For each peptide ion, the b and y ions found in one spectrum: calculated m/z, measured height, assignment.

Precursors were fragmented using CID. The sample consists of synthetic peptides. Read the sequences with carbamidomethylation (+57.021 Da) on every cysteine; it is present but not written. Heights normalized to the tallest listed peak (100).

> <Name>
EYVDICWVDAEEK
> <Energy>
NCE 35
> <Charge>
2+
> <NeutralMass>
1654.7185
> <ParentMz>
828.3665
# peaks
276.16 [2] y2
293.11 [5] b2
345.67 [4] y6(2+)
392.18 [3] b3
405.20 [4] y3
476.24 [8] y4
507.21 [4] b4
518.72 [1] y8(2+)
575.27 [5] y9(2+)
591.26 [39] y5
620.29 [20] b5
632.78 [2] y10(2+)
682.31 [13] y11(2+)
690.33 [24] y6
763.85 [3] y12(2+)
780.32 [9] b6
876.41 [38] y7
966.40 [8] b7
1036.44 [100] y8
1065.47 [11] b8
1149.52 [14] y9
1180.50 [4] b9
1251.54 [5] b10
1264.55 [31] y10
1363.62 [13] y11
1380.58 [4] b11
1509.62 [3] b12
//

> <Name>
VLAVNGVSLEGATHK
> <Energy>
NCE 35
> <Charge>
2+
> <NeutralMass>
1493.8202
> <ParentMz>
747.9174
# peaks
213.16 [2] b2
284.20 [21] b3
383.27 [6] b4
385.22 [9] y3
456.26 [3] y4
497.31 [6] b5
499.77 [2] y10(2+)
513.28 [28] y5
554.33 [9] b6
556.79 [8] y11(2+)
606.32 [29] y12(2+)
642.32 [82] y6
653.40 [11] b7
674.86 [2] b14(2+)
698.38 [11] y14(2+)
740.43 [3] b8
755.40 [11] y7
842.44 [100] y8
853.51 [3] b9
941.51 [20] y9
982.56 [8] b10
998.53 [54] y10
1039.58 [2] b11
1110.62 [4] b12
1112.57 [83] y11
1211.64 [15] y12
1282.68 [19] y13
1348.72 [5] b14
//

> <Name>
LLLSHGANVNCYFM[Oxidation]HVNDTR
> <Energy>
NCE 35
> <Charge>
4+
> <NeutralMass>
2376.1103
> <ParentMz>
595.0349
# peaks
227.18 [6] b2
276.17 [10] y2
444.70 [3] y7(2+)
453.26 [4] b9(2+)
453.53 [4] y10(3+)
491.54 [6] y11(3+)
510.29 [4] b10(2+)
518.24 [6] y8(2+)
524.56 [4] y12(3+)
562.58 [3] y13(3+)
586.26 [9] y14(3+)
650.95 [2] y16(3+)
662.98 [1] b17(3+)
671.83 [1] b12(2+)
679.78 [24] y10(2+)
692.41 [1] b7
701.32 [8] b18(3+)
717.65 [100] y18(3+)
736.81 [27] y11(2+)
755.35 [11] y19(3+)
786.34 [3] y12(2+)
806.45 [4] b8
843.36 [2] y13(2+)
905.52 [3] b9
907.39 [1] y15(2+)
//

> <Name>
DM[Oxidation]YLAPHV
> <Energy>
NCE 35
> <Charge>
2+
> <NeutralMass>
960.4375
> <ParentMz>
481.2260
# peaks
255.15 [20] y2
263.07 [39] b2
352.20 [37] y3
423.24 [100] y4
426.13 [44] b3
536.32 [39] y5
539.22 [39] b4
610.25 [17] b5
699.38 [81] y6
//

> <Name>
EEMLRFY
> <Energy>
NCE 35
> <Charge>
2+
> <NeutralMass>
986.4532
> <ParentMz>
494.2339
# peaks
182.08 [16] y1
259.09 [3] b2
329.15 [21] y2
330.16 [4] b5(2+)
365.19 [9] y5(2+)
390.13 [2] b3
403.70 [3] b6(2+)
485.25 [100] y3
598.33 [14] y4
659.32 [2] b5
729.38 [8] y5
806.39 [5] b6
//

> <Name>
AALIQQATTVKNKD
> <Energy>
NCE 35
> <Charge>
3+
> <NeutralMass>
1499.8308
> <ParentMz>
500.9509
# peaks
256.17 [20] b3
352.70 [7] y6(2+)
369.25 [13] b4
403.22 [6] y7(2+)
438.74 [4] y8(2+)
563.33 [3] b11(2+)
566.80 [70] y10(2+)
603.35 [6] y5
620.36 [6] b12(2+)
623.34 [100] y11(2+)
625.37 [4] b6
679.89 [67] y12(2+)
684.40 [7] b13(2+)
715.40 [6] y13(2+)
//

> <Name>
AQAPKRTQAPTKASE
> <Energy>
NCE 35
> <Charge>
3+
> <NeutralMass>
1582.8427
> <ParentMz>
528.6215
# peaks
200.10 [12] b2
235.09 [5] y2
271.14 [8] b3
316.67 [2] y6(2+)
326.70 [1] b6(2+)
377.22 [1] b7(2+)
441.25 [2] b8(2+)
466.74 [3] y9(2+)
476.77 [4] b9(2+)
496.29 [4] b5
535.27 [1] y5
544.79 [2] y10(2+)
575.82 [7] b11(2+)
608.84 [2] y11(2+)
632.33 [9] y6
639.87 [17] b12(2+)
657.36 [55] y12(2+)
675.39 [13] b13(2+)
692.88 [100] y13(2+)
703.36 [3] y7
718.90 [4] b14(2+)
753.44 [2] b7
952.53 [1] b9
//

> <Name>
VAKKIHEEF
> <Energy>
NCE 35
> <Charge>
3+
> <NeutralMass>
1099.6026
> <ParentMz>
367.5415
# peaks
166.09 [25] y1
171.11 [4] b2
295.13 [3] y2
337.66 [1] y5(2+)
339.23 [9] b6(2+)
403.75 [8] b7(2+)
465.76 [13] y7(2+)
468.27 [100] b8(2+)
501.27 [36] y8(2+)
//